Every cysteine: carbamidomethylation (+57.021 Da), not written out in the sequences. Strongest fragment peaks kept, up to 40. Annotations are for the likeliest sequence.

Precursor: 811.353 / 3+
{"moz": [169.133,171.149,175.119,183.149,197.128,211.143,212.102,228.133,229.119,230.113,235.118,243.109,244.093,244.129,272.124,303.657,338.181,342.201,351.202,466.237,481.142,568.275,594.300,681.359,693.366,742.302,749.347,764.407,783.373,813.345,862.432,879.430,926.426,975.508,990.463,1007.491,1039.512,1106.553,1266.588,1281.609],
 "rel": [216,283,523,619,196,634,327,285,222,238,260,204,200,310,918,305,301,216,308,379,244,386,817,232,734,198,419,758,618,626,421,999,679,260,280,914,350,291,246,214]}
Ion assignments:
- 175.119: y1
- 228.133: VQ internal
- 244.093: QD internal
- 244.129: a3
- 272.124: b3
- 338.181: y2
- 466.237: y3
- 481.142: AM[+15.9949]M[+15.9949]D internal
- 594.300: y4
- 693.366: y5
- 764.407: y6
- 879.430: y7
- 990.463: y8-NH3
- 1007.491: y8
- 1106.553: y9
- 1266.588: y10
Proposed peptide: DGVLTEAM[+15.9949]M[+15.9949]DACVQDAVQQYR, probability 0.99
Modifications: oxidation on M8 and oxidation on M9
Theoretical neutral mass: 2431.0454 Da
Matched intensity: 49%
Bonds covered: 11 of 20
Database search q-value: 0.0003
From protein: ATPase family AAA domain-containing protein 3B (ATAD3B, Q5T9A4)
Observed mass: 2431.037 Da
Order not fixed by the main ion series: D1-V3, L4-A11

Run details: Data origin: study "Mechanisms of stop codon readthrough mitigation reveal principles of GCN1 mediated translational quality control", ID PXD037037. The study covers Caenorhabditis elegans and Homo sapiens. Digest: trypsin. Fragmentation by HCD; spectra measured on Q Exactive HF.